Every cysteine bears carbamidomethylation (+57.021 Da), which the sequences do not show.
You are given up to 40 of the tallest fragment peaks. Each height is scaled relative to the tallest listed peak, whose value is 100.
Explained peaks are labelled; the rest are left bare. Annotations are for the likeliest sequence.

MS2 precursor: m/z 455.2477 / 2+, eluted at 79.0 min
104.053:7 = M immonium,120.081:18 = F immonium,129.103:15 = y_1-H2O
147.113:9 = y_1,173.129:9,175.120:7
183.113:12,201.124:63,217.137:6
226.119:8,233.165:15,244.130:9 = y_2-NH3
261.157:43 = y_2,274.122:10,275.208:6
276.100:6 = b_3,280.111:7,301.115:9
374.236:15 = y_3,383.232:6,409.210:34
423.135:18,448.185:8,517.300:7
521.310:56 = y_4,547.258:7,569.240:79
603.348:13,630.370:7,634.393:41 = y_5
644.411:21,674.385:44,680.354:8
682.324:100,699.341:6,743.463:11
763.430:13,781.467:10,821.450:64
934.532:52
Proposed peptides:
1. SGMIFINK (confidence 0.99)
Theoretical neutral mass: 908.4790 Da; Precursor error: +2.1 ppm; Matched intensity: 25%; Bonds covered: 5 of 7; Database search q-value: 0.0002; Protein: Serine hydroxymethyltransferase (BN1205_063010, B9Q6U0); Residues: 392-399; Residues whose order the peaks leave open: S1-M3

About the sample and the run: The study covers Homo sapiens and Toxoplasma gondii RH. The sample: strain: RH AP2XII-1 mAID / AP2XI-2 mAID; material: infected human foreskin fibroblast cells; genotype: AP2XII-1 and AP2XI-2 conditional double knockdown (auxin-inducible degron); treatment: indole-3-acetic acid (AP2 depletion); time: 48 h; medium: DMEM with 10% fetal bovine serum. The enzyme used for digestion was trypsin. The instrument in this experiment was Q Exactive HF.